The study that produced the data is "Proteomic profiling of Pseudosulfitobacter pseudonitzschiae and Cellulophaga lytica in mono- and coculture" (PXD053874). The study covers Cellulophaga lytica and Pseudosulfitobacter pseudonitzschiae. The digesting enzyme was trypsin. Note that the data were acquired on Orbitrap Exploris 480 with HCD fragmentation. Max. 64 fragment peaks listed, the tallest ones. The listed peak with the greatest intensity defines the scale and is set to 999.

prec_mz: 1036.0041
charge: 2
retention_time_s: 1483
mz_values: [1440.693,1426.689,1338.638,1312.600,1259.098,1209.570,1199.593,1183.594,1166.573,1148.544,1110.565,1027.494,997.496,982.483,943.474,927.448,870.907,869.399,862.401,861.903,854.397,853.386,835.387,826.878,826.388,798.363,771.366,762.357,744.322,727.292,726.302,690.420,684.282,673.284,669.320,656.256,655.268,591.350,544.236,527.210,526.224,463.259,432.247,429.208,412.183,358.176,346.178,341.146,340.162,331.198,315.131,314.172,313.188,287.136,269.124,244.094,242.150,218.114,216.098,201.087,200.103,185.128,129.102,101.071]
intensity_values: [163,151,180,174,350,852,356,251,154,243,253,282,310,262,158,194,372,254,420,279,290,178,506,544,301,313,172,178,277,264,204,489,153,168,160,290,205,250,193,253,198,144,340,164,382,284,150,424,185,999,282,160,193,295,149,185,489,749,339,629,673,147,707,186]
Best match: QSAAADEAKPTLGDANEALQA
ID confidence: very high, 99%
Mods: none
Chemical formula: C85H139N25O35
Calculated monoisotopic mass: 2069.9865 Da
Precursor error: +3.4 ppm
Intensity explained: 70%
Species: Cellulophaga lytica
Precursor neutral mass: 2069.994 Da
Peak identities: y2 (218.11), y3 (331.20), y12 (1199.59), b2 (216.10), b3 (287.14), b4 (358.18), b5 (429.21), b6 (544.24), b7 (673.28), b8 (744.32), b12 (1183.59), b15 (1426.69), b17++ (835.39), b18++ (870.91), b19++ (927.45), y2-H2O (200.10), y2-NH3 (201.09), y3-H2O (313.19), y3-NH3 (314.17), b3-H2O (269.12), b4-H2O (340.16), b4-NH3 (341.15), b5-NH3 (412.18), b6-H2O (526.22), b6-NH3 (527.21), b7-H2O (655.27), b7-NH3 (656.26), b8-H2O (726.30), b8-NH3 (727.29), b9-H2O (854.40), b12-NH3 (1166.57), b14-H2O++ (669.32), b16-NH3++ (762.36), b17-H2O++ (826.39), b17-NH3++ (826.88), b18-H2O++ (861.90), b18-NH3++ (862.40), b20-H2O++ (982.48), a1 (101.07), parent-NH3++ (1027.49), internal AL (185.13), internal LQ (242.15), internal NE (244.09), internal ANE (315.13)